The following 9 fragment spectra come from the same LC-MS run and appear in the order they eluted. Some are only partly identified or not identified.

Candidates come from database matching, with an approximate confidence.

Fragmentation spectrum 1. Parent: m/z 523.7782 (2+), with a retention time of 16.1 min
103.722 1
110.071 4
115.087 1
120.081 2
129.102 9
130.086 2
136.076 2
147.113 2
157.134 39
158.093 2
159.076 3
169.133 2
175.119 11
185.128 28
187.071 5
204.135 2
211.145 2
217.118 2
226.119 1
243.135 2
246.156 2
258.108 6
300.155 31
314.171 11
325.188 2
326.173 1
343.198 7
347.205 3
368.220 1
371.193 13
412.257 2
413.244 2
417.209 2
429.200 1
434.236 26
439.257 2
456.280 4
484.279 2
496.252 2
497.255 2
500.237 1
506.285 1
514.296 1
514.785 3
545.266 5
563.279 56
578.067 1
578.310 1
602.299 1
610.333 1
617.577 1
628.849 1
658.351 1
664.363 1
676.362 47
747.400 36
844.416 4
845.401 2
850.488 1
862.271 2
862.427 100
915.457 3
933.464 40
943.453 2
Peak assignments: 175.119 (y1 +R), 246.156 (y2 +A), 347.205 (y3 +T), 434.236 (y4 +S), 563.279 (y5 +E), 676.362 (y6 +L), 747.400 (y7 +A), 862.427 (y8 +D), 933.464 (y9 +A), 185.128 (b2 +LA), 300.155 (b3 +D), 371.193 (b4 +A), 484.279 (b5 +L), 158.093 (y1-NH3), 417.209 (y4-NH3), 545.266 (y5-H2O), 658.351 (y6-H2O), 844.416 (y8-H2O), 845.401 (y8-NH3), 915.457 (y9-H2O), 157.134 (a2), 343.198 (a4), 456.280 (a5), 159.076 (internal AD-CO), 187.071 (internal AD), 243.135 (internal LE), 258.108 (internal ADA), 314.171 (internal ALE), 429.200 (internal DALE)
Leading candidate: LADALESTAR, confident
Share of listed intensity explained: 88% | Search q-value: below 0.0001 | Species: Akkermansia muciniphila | Observed mass: 1045.542 Da

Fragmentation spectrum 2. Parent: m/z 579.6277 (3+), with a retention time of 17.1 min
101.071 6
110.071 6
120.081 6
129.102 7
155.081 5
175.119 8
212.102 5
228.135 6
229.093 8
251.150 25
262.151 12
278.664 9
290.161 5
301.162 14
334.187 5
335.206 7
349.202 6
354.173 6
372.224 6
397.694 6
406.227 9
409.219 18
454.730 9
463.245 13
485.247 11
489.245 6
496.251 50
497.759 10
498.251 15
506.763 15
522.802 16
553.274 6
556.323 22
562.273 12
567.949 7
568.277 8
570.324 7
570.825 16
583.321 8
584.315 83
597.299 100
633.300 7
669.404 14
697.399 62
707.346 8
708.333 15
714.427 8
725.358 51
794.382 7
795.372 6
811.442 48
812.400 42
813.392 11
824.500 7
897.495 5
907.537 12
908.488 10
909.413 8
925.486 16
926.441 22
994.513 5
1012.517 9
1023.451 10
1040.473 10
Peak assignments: 175.119 (y1 +R), 262.151 (y2 +S), 409.219 (y3 +F), 496.251 (y4 +S), 597.299 (y5 +T), 725.358 (y6 +Q), 926.441 (y8 +NS), 1040.473 (y9 +N), 301.162 (b3 +SGR), 485.247 (b5 +PS), 584.315 (b6 +V), 697.399 (b7 +L), 349.202 (b7^2+), 811.442 (b8 +N), 406.227 (b8^2+), 925.486 (b9 +N), 463.245 (b9^2+), 1012.517 (b10 +S), 506.763 (b10^2+), 707.346 (y6-H2O), 708.333 (y6-NH3), 354.173 (y6-H2O^2+), 794.382 (y7-H2O), 397.694 (y7-H2O^2+), 909.413 (y8-NH3), 1023.451 (y9-NH3), 568.277 (y10-H2O^2+), 454.730 (b9-NH3^2+), 994.513 (b10-H2O), 497.759 (b10-H2O^2+), 498.251 (b10-NH3^2+), 562.273 (b11-NH3^2+), 556.323 (a6), 669.404 (a7), 897.495 (a9), 228.135 (internal LN), 229.093 (internal NN), 101.071 (immonium Q), 120.081 (immonium F)
Leading candidate: SGRPSVLNNSQTSFSR, confident
Share of listed intensity explained: 75% | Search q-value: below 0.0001 | Observed mass: 1735.861 Da

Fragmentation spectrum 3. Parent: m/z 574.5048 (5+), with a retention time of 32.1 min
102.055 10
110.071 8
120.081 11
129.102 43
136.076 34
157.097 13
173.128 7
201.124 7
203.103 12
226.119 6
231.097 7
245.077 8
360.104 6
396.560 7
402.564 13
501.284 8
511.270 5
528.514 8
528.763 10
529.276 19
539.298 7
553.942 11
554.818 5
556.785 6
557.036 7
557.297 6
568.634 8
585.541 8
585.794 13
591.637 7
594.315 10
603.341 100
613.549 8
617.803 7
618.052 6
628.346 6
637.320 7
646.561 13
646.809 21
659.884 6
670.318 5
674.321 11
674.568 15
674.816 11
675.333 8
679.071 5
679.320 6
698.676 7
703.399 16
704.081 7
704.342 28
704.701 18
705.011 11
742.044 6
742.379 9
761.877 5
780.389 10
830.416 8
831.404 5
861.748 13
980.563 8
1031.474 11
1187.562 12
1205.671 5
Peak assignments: 980.563 (y8), 554.818 (y9^2+ +Q), 1205.671 (y10 +P), 603.341 (y10^2+), 402.564 (y10^3+), 659.884 (y11^2+ +I), 703.399 (y12^2+ +S), 157.097 (b2 +GV), 1187.562 (b12), 129.102 (a2), 102.055 (immonium E), 110.071 (immonium H), 120.081 (immonium F), 136.076 (immonium Y)
Leading candidate: GVGVNRPGCFAEYLSIPQDNVVRIHK, probable
Share of listed intensity explained: 38% | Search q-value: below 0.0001 | Species: Akkermansia muciniphila | Observed mass: 2867.488 Da

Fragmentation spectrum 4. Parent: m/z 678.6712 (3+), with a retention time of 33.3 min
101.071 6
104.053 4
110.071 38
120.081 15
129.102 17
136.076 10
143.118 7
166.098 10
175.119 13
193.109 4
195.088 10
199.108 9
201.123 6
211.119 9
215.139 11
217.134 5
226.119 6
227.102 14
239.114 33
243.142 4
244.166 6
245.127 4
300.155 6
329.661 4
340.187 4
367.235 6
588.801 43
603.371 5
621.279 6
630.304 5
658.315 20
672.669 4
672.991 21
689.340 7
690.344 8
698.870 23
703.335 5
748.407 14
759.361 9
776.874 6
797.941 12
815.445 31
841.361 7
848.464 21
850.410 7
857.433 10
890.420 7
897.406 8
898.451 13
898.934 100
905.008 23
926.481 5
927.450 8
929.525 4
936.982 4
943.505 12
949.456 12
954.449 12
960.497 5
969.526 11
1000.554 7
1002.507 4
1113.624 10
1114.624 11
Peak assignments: 175.119 (y1 +R), 658.315 (y6), 329.661 (y6^2+), 759.361 (y7 +T), 630.304 (y12^2+), 101.071 (a2), 672.669 (precursor-H2O^3+), 672.991 (precursor-NH3^3+), 120.081 (immonium F), 136.076 (immonium Y)
Leading candidate: AGGLDVVYPAGFQTPEDAAR, likely
Observed mass: 2032.992 Da

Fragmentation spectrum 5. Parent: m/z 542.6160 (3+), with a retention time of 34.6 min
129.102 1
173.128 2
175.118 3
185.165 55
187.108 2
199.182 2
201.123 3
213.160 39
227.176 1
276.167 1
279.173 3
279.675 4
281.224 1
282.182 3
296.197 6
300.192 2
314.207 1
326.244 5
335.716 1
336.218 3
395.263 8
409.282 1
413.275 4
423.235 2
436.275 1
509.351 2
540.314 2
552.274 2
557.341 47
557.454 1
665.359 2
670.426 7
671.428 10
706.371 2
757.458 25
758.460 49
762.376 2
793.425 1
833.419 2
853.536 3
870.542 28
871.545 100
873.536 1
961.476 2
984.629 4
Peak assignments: 175.118 (y1 +R), 276.167 (y2 +T), 423.235 (y3 +F), 552.274 (y4 +E), 665.359 (y5 +I), 793.425 (y6 +Q), 706.371 (y11^2+), 762.376 (b6), 833.419 (b7 +A), 961.476 (b8 +Q), 187.108 (a2)
Leading candidate: DVDRYLAQIEFTR, probable
Share of listed intensity explained: 5% | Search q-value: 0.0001 | Species: Akkermansia muciniphila | Observed mass: 1624.826 Da
Another precursor seems to contribute: VILSLPLATR (2+, m/z 541.85): 213.160 (b2), 326.244 (b3), 413.275 (b4), 557.341 (y5), 670.426 (y6), 757.458 (y7), 870.542 (y8)

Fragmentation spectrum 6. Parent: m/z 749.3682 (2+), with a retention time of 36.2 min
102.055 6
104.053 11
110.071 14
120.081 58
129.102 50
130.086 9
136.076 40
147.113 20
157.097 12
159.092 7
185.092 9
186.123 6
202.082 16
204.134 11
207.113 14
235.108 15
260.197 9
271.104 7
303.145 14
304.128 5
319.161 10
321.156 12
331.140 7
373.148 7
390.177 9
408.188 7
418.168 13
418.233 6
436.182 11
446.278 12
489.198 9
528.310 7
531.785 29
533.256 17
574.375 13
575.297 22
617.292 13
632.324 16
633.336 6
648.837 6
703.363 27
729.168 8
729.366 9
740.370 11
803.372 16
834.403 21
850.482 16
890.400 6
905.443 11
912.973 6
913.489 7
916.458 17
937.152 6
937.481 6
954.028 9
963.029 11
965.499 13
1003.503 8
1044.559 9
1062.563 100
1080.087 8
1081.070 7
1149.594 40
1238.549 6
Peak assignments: 147.113 (y1 +K), 260.197 (y2 +L), 446.278 (y3 +W), 574.375 (y4 +K), 850.482 (y6 +FE), 1062.563 (y8 +PD), 531.785 (y8^2+), 1149.594 (y9 +S), 575.297 (y9^2+), 648.837 (y10^2+ +F), 202.082 (b3 +GGS), 436.182 (b5 +FS), 1238.549 (b11), 129.102 (y1-H2O), 130.086 (y1-NH3), 1044.559 (y8-H2O), 331.140 (b4-H2O), 418.168 (b5-H2O), 408.188 (a5), 740.370 (precursor-H2O^2+), 157.097 (internal SP-CO), 185.092 (internal SP), 207.113 (internal SF-CO), 235.108 (internal SF), 489.198 (internal PDFE), 617.292 (internal PDFEK), 803.372 (internal PDFEKW), 102.055 (immonium E), 120.081 (immonium F), 159.092 (immonium W)
Leading candidate: GGSFSPDFEKWLK, probable
Share of listed intensity explained: 60% | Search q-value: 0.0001 | Species: Akkermansia muciniphila | Observed mass: 1496.722 Da

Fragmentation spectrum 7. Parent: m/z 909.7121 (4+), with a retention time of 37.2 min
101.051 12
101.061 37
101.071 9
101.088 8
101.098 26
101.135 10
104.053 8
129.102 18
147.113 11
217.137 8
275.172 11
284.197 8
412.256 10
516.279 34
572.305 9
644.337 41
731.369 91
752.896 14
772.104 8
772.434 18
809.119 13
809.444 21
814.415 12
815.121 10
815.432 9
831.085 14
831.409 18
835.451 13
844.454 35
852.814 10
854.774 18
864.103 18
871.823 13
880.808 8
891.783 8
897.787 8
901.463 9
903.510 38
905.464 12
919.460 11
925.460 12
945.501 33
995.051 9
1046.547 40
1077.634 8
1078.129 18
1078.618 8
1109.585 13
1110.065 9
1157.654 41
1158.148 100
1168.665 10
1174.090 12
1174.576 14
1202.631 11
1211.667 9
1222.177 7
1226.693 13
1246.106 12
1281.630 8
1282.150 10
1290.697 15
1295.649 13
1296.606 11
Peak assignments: 147.113 (y1 +K), 275.172 (y2 +Q), 516.279 (y5 +PSG), 644.337 (y7 +GA), 731.369 (y8 +S), 844.454 (y9 +I), 945.501 (y10 +T), 1046.547 (y11 +T), 1202.631 (y13 +GV), 814.415 (b14^2+), 1174.090 (b20^2+), 1246.106 (b22^2+ +SG), 831.085 (b22^3+), 1295.649 (b23^2+ +V), 864.103 (b23^3+), 897.787 (b24^3+ +T), 129.102 (y1-H2O), 217.137 (a2), 905.464 (precursor-NH3^4+), 101.071 (immonium Q), 104.053 (immonium M)
Leading candidate: MLEAVEREIRSNAQKMSLMESGVTTISGAPSGQK, probable
Share of listed intensity explained: 40% | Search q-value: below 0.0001 | Species: Akkermansia muciniphila | Observed mass: 3634.819 Da

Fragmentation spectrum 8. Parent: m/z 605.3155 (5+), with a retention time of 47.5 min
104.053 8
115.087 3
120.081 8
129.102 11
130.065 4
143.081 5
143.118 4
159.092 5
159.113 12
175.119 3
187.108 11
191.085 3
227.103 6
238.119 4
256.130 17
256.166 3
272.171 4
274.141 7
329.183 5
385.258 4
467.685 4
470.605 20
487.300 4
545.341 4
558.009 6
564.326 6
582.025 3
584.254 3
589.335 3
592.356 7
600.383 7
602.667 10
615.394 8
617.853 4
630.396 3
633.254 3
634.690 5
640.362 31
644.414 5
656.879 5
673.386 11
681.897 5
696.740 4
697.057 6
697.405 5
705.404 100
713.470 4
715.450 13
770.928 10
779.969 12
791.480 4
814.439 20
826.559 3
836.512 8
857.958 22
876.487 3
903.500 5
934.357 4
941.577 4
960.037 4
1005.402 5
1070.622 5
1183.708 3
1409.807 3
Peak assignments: 175.119 (y1 +R), 487.300 (y4 +ALQ), 615.394 (y5 +K), 617.853 (y11^2+), 681.897 (y12^2+ +K), 564.326 (y15^3+ +TNL), 903.500 (y16^2+ +D), 602.667 (y16^3+), 960.037 (y17^2+ +L), 640.362 (y17^3+), 673.386 (y18^3+ +V), 697.057 (y19^3+ +A), 633.254 (b5), 934.357 (b7 +WD), 467.685 (b7^2+), 1005.402 (b8 +A), 329.183 (internal TNL), 104.053 (immonium M), 120.081 (immonium F), 159.092 (immonium W)
Leading candidate: MKEEDWDAVLDTNLKSAFNTVKALQR, probable
Share of listed intensity explained: 26% | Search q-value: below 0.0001 | Species: Akkermansia muciniphila | Observed mass: 3021.541 Da
Another precursor seems to contribute: VSSMPELEDLLSKLPR (3+, m/z 605.33): 187.108 (b2), 272.171 (y2), 274.141 (b3), 385.258 (y3), 600.383 (y5), 713.470 (y6), 941.577 (y8), 1070.622 (y9), 1183.708 (y10), 1409.807 (y12)

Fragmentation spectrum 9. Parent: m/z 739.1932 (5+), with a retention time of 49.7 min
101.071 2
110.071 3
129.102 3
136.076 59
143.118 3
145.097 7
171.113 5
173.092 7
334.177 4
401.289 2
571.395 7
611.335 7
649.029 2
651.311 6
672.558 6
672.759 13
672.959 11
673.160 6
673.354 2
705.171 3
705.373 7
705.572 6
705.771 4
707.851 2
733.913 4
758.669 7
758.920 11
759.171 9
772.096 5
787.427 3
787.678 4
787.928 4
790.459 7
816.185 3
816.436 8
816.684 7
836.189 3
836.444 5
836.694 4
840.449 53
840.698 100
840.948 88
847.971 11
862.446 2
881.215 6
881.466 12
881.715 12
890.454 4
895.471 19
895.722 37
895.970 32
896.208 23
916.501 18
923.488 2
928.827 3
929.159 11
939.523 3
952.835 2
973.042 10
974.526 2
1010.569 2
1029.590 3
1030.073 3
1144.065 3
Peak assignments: 733.913 (y13^2+), 790.459 (y14^2+ +L), 847.971 (y15^2+ +D), 916.501 (y16^2+ +H), 611.335 (y16^3+), 973.042 (y17^2+ +L), 649.029 (y17^3+), 1029.590 (y18^2+ +I), 772.096 (y21^3+ +GAQ), 672.558 (y30^5+), 705.171 (y31^5+ +Y), 171.113 (b2 +LG), 334.177 (b3 +Y), 143.118 (a2), 101.071 (immonium Q), 110.071 (immonium H), 136.076 (immonium Y), 672.759 (y30^5+ isotope), 672.959 (y30^5+ 2nd isotope), 673.160 (y30^5+ 3rd isotope), 705.373 (y31^5+ isotope), 705.572 (y31^5+ 2nd isotope), 705.771 (y31^5+ 3rd isotope)
Leading candidate: LGYPDDLRDYGIGAQILHDLGANQLRLLTNNPR, probable
Share of listed intensity explained: 27% | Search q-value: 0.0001 | Species: Akkermansia muciniphila | Observed mass: 3690.930 Da

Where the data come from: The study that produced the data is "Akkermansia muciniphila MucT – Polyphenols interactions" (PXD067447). Origin (species): Akkermansia muciniphila ATCC BAA-835. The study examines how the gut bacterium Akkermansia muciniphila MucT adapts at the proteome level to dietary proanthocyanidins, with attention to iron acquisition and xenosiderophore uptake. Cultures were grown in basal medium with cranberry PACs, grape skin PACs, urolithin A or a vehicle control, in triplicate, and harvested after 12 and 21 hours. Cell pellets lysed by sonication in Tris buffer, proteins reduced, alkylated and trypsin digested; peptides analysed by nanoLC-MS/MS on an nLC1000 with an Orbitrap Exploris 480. The digestion used trypsin. Instrument = Orbitrap Exploris 480; fragmentation = HCD.